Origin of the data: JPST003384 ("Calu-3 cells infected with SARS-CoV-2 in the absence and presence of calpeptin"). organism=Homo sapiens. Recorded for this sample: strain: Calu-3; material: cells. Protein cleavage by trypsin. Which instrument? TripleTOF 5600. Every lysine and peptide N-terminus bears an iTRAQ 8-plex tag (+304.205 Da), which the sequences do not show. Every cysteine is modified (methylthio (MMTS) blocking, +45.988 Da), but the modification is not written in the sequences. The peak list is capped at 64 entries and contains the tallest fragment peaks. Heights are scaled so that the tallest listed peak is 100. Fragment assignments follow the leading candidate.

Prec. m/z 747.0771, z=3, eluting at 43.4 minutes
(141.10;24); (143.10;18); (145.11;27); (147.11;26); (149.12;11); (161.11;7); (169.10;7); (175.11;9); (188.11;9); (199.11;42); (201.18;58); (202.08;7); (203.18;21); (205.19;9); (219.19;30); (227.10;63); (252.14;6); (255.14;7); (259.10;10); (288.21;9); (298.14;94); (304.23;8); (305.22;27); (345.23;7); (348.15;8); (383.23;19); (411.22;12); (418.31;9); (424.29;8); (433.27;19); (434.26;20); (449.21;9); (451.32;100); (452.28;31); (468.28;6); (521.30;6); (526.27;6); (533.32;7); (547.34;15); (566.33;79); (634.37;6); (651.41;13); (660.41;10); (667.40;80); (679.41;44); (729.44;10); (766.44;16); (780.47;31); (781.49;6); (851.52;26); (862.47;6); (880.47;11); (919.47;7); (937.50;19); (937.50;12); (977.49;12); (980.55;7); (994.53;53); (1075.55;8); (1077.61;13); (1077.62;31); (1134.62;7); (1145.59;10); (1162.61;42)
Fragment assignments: 199.11 (internal-PE-CO); 202.08 (internal-SN); 227.10 (internal-PE); 259.10 (internal-SNG); 298.14 (internal-APE); 411.22 (internal-PEAI); 424.29 (a1); 451.32 (y1); 452.28 (b1); 566.33 (b2); 651.41 (a3); 667.40 (y3); 679.41 (b3); 766.44 (b4); 780.47 (y4); 851.52 (y5); 862.47 (b5-H2O); 880.47 (b5); 937.50 (b6); 977.49 (b7-NH3); 980.55 (y6); 994.53 (b7); 1077.61 (y7); 1134.62 (a9); 1145.59 (b9-NH3); 1162.61 (b9)
Peptide: FNISNGGPAPEAITDK, secure
Mods: only the fixed ones | Formula: C85[13C]14H159N25[15N]2O31 | Mass error: -0.5 ppm | Explained intensity: 61% | Bond coverage: 13 of 15 | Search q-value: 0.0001 | Protein match: Phosphoglucomutase-1 (PGM1, P36871) | Species: Homo sapiens | Observed mass: 2238.209 Da